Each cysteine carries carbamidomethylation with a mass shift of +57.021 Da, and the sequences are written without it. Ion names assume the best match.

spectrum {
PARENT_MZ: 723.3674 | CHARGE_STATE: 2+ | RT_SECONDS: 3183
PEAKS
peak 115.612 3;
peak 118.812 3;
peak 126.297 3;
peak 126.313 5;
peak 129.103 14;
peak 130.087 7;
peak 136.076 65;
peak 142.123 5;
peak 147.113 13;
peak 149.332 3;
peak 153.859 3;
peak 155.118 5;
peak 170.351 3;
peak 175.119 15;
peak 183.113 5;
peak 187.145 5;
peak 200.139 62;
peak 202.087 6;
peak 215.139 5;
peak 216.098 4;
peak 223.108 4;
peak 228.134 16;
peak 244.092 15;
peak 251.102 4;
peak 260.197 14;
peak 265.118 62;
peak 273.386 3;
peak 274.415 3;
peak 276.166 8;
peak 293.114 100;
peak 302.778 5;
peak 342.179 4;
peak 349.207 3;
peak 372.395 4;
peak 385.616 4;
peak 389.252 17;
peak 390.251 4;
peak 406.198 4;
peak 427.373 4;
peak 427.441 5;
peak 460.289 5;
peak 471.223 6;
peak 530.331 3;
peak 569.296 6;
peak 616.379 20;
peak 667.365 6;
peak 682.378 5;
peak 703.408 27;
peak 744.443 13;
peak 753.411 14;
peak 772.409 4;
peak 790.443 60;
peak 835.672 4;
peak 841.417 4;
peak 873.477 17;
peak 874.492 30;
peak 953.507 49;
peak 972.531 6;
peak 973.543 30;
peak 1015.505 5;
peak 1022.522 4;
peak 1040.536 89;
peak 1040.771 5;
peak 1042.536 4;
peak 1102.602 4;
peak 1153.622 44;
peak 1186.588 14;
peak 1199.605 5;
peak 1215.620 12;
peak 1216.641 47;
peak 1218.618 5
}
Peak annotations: 175.12 [y1], 389.25 [y3], 460.29 [y4], 616.38 [y6], 703.41 [y7], 790.44 [y8], 953.51 [y9], 1040.54 [y10], 1153.62 [y11], 293.11 [b2], 406.20 [b3], 1022.52 [y10-H2O], 265.12 [a2], 223.11 [internal SY-CO], 228.13 [internal GVA], 251.10 [internal SY], 136.08 [immonium Y]
Call: YEISYSSGVATLR, 99%
PTMs: none
Molecular formula: C64H100N16O22
Share of listed intensity explained: 55%
Backbone bonds with an ion: 9 of 12
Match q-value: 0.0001
From protein: Titin (sls, Q9I7U4)
Protein positions: 301-313
Taxon: Drosophila melanogaster
Neutral mass: 1444.720 Da
Residues whose order the peaks leave open: Y1-E2, G8-V9, T11-L12
Looks chimeric with: LTTNNFALGYTTK, 2+, precursor 722.38. Ions: 147.11 [y1], 215.14 [b2], 349.21 [y3], 569.30 [y5], 682.38 [y6], 753.41 [y7]

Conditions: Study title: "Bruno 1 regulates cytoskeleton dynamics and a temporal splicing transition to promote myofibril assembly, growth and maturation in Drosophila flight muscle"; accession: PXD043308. The specimen is from Drosophila melanogaster. Conditions of this sample: material: flight muscle. Proteins were cut into peptides with trypsin. The instrument was Q Exactive HF, and the fragmentation method was HCD.